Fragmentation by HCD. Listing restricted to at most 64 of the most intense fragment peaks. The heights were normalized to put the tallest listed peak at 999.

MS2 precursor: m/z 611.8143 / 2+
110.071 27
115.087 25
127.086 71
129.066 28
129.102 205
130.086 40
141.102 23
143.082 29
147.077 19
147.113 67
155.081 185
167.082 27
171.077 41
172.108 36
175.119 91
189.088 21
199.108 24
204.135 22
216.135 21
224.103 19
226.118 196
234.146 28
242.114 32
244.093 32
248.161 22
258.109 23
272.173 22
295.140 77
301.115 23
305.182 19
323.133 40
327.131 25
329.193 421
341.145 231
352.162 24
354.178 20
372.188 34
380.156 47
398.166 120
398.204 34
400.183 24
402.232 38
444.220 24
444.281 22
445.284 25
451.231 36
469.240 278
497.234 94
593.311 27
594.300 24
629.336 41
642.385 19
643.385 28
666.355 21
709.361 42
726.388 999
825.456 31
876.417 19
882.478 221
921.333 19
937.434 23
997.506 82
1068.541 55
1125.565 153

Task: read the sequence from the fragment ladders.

The precursor at m/z 611.8143 with charge 2+ has a neutral mass of 1221.614 Da.

y ladder, starting at 19.018 for water plus a proton, read from the C-terminus:
y1 175.119: +156.101 = R
y2 272.173: +97.054 = P
y3 329.193: +57.020 = G
y4 444.220: +115.027 = D
y6 629.336: +185.116 = a gap that could be G + K
y7 726.388: +97.052 = P
y8 825.456: +99.068 = V
y9 882.478: +57.022 = G
y10 997.506: +115.028 = D
y11 1068.541: +71.035 = A
y12 1125.565: +57.024 = G
Mass difference, last y ion to MH+: 97.06 = P

Reading from the N-terminal end, the b series starts at a proton (1.007):
b2 155.081: +154.074 = a gap that could be G + P
b3 226.118: +71.037 = A
b4 341.145: +115.027 = D
b5 398.166: +57.021 = G
b6 497.234: +99.068 = V

So far the sequence reads PGADGVP{185.116}DGPR, with masses in place of the unread parts.

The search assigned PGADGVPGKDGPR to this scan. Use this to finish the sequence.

The gap of 185.116 is GK, calculated 185.116.
The whole peptide comes to 1221.610 Da, against 1221.614 measured.

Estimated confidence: 99%
Explained peaks:
* 127.086 = a2
* 129.066 = internal-GA
* 155.081 = b2
* 175.119 = y1
* 226.118 = b3
* 244.093 = internal-GAD
* 272.173 = y2
* 301.115 = internal-GADG
* 323.133 = b4-H2O
* 329.193 = y3
* 341.145 = b4
* 380.156 = b5-H2O
* 398.166 = b5
* 398.204 = internal-PGKD
* 444.220 = y4
* 469.240 = a6
* 497.234 = b6
* 629.336 = y6
* 709.361 = y7-NH3
* 726.388 = y7
* 825.456 = y8
* 876.417 = b10-H2O
* 882.478 = y9
* 997.506 = y10
* 1068.541 = y11
* 1125.565 = y12